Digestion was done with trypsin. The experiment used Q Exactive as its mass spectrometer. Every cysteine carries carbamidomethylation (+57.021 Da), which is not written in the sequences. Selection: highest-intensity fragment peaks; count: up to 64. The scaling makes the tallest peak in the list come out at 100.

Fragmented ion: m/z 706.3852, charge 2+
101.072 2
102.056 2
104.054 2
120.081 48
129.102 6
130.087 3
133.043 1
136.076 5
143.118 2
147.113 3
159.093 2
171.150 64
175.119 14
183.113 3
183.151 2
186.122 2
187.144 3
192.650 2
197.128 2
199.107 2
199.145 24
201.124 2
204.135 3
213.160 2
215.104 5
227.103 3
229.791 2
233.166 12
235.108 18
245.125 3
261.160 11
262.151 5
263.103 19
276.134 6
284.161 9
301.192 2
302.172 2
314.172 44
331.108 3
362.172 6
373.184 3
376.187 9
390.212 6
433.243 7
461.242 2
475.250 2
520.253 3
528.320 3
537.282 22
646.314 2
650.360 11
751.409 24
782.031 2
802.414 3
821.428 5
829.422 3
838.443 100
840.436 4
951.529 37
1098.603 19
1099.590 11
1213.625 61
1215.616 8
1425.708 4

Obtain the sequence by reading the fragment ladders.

The precursor, m/z 706.3852 with charge state 2+, has neutral mass 1410.756 Da.

Start at 19.018 (water plus a proton) and follow the y series from the C-terminus:
y1 175.119: +156.101 = R
y2 262.151: +87.032 = S
y3 390.212: +128.061 = Q
y4 537.282: +147.070 = F
y5 650.360: +113.078 = L/I
y6 751.409: +101.049 = T
y7 838.443: +87.034 = S
y8 951.529: +113.086 = L/I
y9 1098.603: +147.074 = F
y10 1213.625: +115.022 = D
Mass difference, last y ion to MH+: 198.14 = a mass that would fit V + V

b ions in order from the N-terminus, measured from a proton (1.007):
b2 199.145: +198.138 = a mass that would fit V + V
b3 314.172: +115.027 = D
b4 461.242: +147.070 = F

Together the steps give {198.138}DFLSTLFQSR, with each open stretch written as its mass. I and L are not distinguished.

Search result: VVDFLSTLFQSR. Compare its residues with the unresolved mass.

Gap 198.138 -> VV (198.137)
Peptide mass: 1410.751 Da (calculated).

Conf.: 99%
Assignments: y1 at 175.119, y2 at 262.151, y3 at 390.212, y4 at 537.282, y5 at 650.360, y6 at 751.409, y7 at 838.443, y8 at 951.529, y9 at 1098.603, y10 at 1213.625, b2 at 199.145, b3 at 314.172, b4 at 461.242, y2-17 at 245.125, y3-17 at 373.184, y4-17 at 520.253, y7-17 at 821.428, a2 at 171.150, a4 at 433.243, LS-18 internal at 183.113, LS internal at 201.124, VD internal at 215.104, FL-28 internal at 233.166, DF-28 internal at 235.108, FL internal at 261.160, DF internal at 263.103, FQ internal at 276.134, LST-18 internal at 284.161, LST internal at 302.172, VDF internal at 362.172, DFL internal at 376.187, imm Q at 101.072, imm F at 120.081